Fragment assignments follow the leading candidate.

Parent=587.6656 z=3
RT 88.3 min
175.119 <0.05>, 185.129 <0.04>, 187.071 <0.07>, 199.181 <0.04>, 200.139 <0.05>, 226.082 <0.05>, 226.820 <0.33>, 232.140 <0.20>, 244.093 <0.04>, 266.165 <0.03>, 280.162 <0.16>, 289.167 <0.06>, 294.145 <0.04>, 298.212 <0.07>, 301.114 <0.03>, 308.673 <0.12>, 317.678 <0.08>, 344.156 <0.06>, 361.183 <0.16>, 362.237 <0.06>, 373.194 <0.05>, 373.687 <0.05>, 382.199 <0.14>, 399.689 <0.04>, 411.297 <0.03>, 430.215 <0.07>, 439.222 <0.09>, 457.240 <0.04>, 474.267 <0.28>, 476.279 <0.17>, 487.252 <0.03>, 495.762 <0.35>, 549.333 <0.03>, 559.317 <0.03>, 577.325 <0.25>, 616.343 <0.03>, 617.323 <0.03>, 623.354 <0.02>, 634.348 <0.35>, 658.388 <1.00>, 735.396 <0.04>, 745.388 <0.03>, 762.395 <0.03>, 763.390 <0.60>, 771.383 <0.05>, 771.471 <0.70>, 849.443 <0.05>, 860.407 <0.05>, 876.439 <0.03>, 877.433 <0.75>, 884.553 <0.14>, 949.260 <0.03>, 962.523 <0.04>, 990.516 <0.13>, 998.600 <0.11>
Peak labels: 175.12 y1; 185.13 LA internal; 187.07 GE internal; 226.08 EN-18 internal; 232.14 y2; 244.09 EN internal; 298.21 LLA internal; 301.11 GEN internal; 344.16 y3-17; 361.18 y3; 362.24 b1; 411.30 LLAL internal; 457.24 y4-17; 474.27 y4; 476.28 b2; 549.33 a3; 559.32 b3-18; 577.33 b3; 616.34 b4-18; 617.32 b4-17; 634.35 b4; 658.39 y6; 735.40 a5; 763.39 b5; 771.47 y7; 849.44 a6; 860.41 b6-17; 877.43 b6; 884.55 y8; 962.52 a7; 990.52 b7; 998.60 y9
Top hit: (+304.21)-GNTGENLLALLEGR (0.99)
PTMs: a TMTpro tag on the N-terminus; Formula: C69[13C]7H130N20[15N]2O25; Bond coverage: 12 of 13

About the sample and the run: Peptides were generated by digestion with trypsin. Which instrument? Orbitrap Fusion Lumos.